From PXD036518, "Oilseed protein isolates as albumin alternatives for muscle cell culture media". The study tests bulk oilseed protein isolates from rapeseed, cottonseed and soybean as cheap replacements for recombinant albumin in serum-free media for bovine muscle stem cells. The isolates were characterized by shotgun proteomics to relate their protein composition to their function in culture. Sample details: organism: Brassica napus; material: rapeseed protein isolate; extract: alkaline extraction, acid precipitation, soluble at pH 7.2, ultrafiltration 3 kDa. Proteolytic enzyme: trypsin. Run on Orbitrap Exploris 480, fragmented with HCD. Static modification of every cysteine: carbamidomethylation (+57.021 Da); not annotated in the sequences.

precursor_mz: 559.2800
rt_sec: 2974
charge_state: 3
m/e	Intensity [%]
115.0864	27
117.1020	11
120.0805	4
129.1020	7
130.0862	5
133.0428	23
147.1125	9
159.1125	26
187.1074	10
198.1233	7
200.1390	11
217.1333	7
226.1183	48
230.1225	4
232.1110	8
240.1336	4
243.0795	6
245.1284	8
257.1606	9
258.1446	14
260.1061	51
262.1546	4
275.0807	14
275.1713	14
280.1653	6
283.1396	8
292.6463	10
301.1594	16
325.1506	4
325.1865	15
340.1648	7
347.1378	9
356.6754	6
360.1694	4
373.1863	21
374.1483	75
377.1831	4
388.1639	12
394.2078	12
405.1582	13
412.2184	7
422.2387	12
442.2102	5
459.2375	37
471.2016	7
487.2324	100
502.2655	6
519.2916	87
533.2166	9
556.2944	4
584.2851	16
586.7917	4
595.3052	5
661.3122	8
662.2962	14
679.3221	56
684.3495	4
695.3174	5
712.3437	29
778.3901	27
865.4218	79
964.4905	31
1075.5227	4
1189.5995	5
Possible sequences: {"VCNIPQVSVCPFQK": "99%"}
Modified residues: only the fixed ones
Formula: C73H118N20O21S2
Monoisotopic mass: 1674.8222 Da
Mass error: -2.4 ppm
Cleavages seen: 12 of 13
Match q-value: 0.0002
Observed mass: 1674.818 Da
Order taken from the database: V1-C2
Peaks accounted for: 120.0805 immonium F; 129.1020 y1-18; 130.0862 y1-17; 133.0428 immonium C(cam); 147.1125 y1; 159.1125 internal-VS-28; 187.1074 internal-VS; 198.1233 internal-PQ-28; 217.1333 internal-PF-28; 226.1183 internal-PQ; 232.1110 a2; 245.1284 internal-PF; 257.1606 y2-18; 258.1446 y2-17; 260.1061 b2; 275.0807 internal-CN; 275.1713 y2; 325.1865 internal-NIP; 340.1648 y5^2; 347.1378 internal-SVC; 373.1863 internal-PFQ; 374.1483 b3; 388.1639 internal-CNI; 405.1582 internal-CPF; 412.2184 internal-PQVS; 422.2387 y3; 459.2375 a4; 487.2324 b4; 502.2655 y4-17; 519.2916 y4; 533.2166 internal-CPFQ; 556.2944 a5; 584.2851 b5; 586.7917 y10-17^2; 595.3052 y10^2; 662.2962 y5-17; 679.3221 y5; 684.3495 a6; 695.3174 b6-17; 712.3437 b6; 778.3901 y6; 865.4218 y7; 964.4905 y8; 1075.5227 y9-17; 1189.5995 y10